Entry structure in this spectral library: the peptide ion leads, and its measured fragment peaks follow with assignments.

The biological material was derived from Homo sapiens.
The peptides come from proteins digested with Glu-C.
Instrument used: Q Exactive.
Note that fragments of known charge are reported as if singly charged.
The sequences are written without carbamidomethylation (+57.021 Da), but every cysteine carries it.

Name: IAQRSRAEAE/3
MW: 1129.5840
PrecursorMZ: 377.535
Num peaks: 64
56.050 7
57.071 2
69.071 6
71.086 1
74.061 7
84.045 11 immonium E-H2O
85.065 1
86.097 79 immonium L/I
101.071 1 immonium Q
102.055 13 immonium E
104.053 4
110.072 9
122.072 3
129.103 1
130.050 12 y1-H2O
148.061 13 y1
149.024 2
150.059 2
150.066 2
157.134 4 a2
166.054 3
167.093 6
178.061 5
185.129 2 b2
195.088 10
200.104 1 int(AQ)
201.088 2 y2-H2O
212.587 7
212.600 4
219.098 2 y2
251.107 2
267.101 1
279.133 1
280.911 6
298.922 9
355.829 1
358.889 2
392.233 1 b7++
417.694 1
426.693 2
662.313 1 y6
755.464 2
771.422 3
782.392 2
799.418 13
835.378 2
842.461 5
853.384 4
870.455 6
884.507 15 a8
888.465 6
912.502 40 b8
928.456 7 y8-H2O
937.533 2
946.472 13 y8
955.545 17 a9
971.503 4
982.477 2
983.541 6 b9
999.497 24 y9-H2O
1008.450 1
1017.508 100 y9
1046.463 4
1111.458 1
How sure: 99%